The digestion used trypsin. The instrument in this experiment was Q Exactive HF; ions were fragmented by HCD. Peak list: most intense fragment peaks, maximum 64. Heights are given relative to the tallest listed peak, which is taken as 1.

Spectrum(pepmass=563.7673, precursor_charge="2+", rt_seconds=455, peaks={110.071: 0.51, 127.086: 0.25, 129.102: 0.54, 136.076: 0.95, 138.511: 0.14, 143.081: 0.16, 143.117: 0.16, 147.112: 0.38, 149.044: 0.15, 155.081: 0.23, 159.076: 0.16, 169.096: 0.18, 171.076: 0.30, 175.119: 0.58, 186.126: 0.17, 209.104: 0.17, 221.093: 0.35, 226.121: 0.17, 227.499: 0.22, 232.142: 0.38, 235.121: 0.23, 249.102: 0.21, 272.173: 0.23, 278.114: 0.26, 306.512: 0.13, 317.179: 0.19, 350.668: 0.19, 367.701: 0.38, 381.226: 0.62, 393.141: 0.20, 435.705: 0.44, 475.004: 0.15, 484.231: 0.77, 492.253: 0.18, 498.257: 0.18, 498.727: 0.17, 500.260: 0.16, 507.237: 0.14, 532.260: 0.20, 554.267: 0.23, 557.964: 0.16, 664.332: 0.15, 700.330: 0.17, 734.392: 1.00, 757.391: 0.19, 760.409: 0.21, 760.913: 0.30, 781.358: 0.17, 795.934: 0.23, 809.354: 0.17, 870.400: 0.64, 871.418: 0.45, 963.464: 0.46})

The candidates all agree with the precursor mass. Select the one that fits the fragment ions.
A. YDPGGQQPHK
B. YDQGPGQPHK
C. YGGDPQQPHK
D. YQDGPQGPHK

C
The b and y ions that match come to 3 for A, 3 for B, 8 for C and 3 for D.

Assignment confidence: 0.98
Ions assigned: 110.071 is immonium H; 129.102 is y1-H2O; 136.076 is immonium Y; 147.112 is y1; 221.093 is b2; 278.114 is b3; 367.701 is y6++; 381.226 is y3; 393.141 is b4; 492.253 is y4-NH3; 734.392 is y6; 963.464 is y9